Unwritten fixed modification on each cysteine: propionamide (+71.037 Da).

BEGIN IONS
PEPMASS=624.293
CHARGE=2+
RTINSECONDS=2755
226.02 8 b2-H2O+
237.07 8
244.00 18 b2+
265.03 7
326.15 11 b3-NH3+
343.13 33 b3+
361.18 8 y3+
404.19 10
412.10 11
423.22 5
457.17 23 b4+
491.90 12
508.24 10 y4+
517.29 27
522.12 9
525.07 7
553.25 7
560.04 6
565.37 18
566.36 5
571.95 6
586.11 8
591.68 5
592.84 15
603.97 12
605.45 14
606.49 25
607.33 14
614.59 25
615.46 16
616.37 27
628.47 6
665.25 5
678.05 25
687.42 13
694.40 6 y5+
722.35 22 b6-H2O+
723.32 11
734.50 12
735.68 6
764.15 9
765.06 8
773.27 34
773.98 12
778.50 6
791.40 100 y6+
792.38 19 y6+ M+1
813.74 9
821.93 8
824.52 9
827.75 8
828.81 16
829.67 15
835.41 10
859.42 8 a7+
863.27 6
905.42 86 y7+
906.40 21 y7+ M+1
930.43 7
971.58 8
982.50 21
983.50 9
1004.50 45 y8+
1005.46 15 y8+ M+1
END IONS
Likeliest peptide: NEVNPWFEGR (prob. 0.99)
Molecular formula: C56H78N16O17
Theoretical neutral mass: 1246.5731 Da
Share of listed intensity explained: 43%
Cleavages seen: 6 of 9
Neutral mass: 1246.571 Da
Residues the ladder does not order: N1-E2, E8-R10

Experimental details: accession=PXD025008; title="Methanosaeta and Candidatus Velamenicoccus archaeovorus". Sample conditions: run type: fraction series; organism: Methanosaeta and Candidatus Velamenicoccus archaeovorus (enrichment culture); material: cells; medium: methanogenic medium with limonene as carbon source; extract: 10 000 S pellet (10kS cells); fraction: gel slice 02. Protease for the digest: trypsin. Spectra were acquired by CID fragmentation; the instrument was LTQ Orbitrap Velos. Low-resolution MS/MS; allow 0.5 m/z on fragment masses.